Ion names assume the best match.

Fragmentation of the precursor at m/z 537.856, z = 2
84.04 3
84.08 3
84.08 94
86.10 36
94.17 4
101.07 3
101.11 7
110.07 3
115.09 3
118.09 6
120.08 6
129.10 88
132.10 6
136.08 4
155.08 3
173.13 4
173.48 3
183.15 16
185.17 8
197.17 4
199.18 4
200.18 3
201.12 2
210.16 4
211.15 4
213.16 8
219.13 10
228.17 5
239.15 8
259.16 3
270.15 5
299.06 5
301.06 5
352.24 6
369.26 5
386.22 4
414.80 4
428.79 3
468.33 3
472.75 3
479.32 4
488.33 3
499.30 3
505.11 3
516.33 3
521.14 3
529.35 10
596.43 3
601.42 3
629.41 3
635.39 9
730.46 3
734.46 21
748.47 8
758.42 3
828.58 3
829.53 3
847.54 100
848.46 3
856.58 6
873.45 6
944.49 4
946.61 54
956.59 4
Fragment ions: 118.09 = y1 | 219.13 = y2 | 635.39 = y5 | 734.46 = y6 | 847.54 = y7 | 946.61 = y8 | 228.17 = b2 | 596.43 = b5 | 856.58 = b7 | 428.79 = b7++ | 479.32 = b8++ | 201.12 = y2-H2O | 829.53 = y7-H2O | 210.16 = b2-H2O | 211.15 = b2-NH3 | 101.11 = a1 | 200.18 = a2 | 828.58 = a7 | 529.35 = precursor-NH3++ | 185.17 = internal VI-CO | 213.16 = internal VI | 369.26 = internal IVR | 468.33 = internal VIVR | 516.33 = internal IVRF | 84.08 = immonium K-NH3 | 86.10 = immonium L/I | 120.08 = immonium F
Candidate peptides:
1) KVIVRFLTV	confident
Chemical formula: C52H91N13O11; Calculated monoisotopic mass: 1073.6961 Da; Explained intensity: 64%; Organism: Homo sapiens; Residues the ladder does not order: F6-L7

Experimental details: The sample material stems from Homo sapiens. The peptides were analyzed without enzymatic digestion. MS2 spectra: HCD, acquired on Orbitrap Fusion.